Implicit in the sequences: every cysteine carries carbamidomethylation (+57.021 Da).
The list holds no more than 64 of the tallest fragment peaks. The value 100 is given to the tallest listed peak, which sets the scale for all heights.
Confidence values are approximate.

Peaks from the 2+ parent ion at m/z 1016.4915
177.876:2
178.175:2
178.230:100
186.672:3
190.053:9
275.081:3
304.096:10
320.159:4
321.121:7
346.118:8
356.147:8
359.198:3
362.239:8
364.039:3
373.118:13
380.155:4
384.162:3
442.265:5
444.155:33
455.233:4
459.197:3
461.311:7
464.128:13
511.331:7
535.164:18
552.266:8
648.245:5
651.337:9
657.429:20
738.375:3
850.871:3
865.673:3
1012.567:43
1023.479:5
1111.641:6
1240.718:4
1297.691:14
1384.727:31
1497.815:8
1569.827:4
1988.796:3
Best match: (+42.01)-M(+15.99)NCAISGEVPEEPVVSKK - firm, 99%
Theoretical neutral mass: 2030.9653 Da
Precursor mass error: +1.6 ppm
Bonds covered: 11 of 17
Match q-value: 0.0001
Measured neutral mass: 2030.968 Da
Order not fixed by the main ion series: G7-E8, P10-E12, P13-V14, S16-K18
Explained peaks:
190.053  b1
275.081  int(NC)
304.096  b2
346.118  int(NCA)
356.147  int(PEE)
362.239  y3
461.311  y4
464.128  b3
535.164  b4
552.266  int(PEEPV)
648.245  b5
651.337  int(PEEPVV)
657.429  y6
1012.567  y9
1111.641  y10
1297.691  y12
1384.727  y13
1497.815  y14

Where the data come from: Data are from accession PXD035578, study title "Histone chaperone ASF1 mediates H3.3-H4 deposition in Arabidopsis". Material from Arabidopsis thaliana was analysed. Sample details: strain: Col-0; method: IP-MS, 140 min gradient, Orbitrap. Digested with trypsin. Method used for fragmentation: HCD.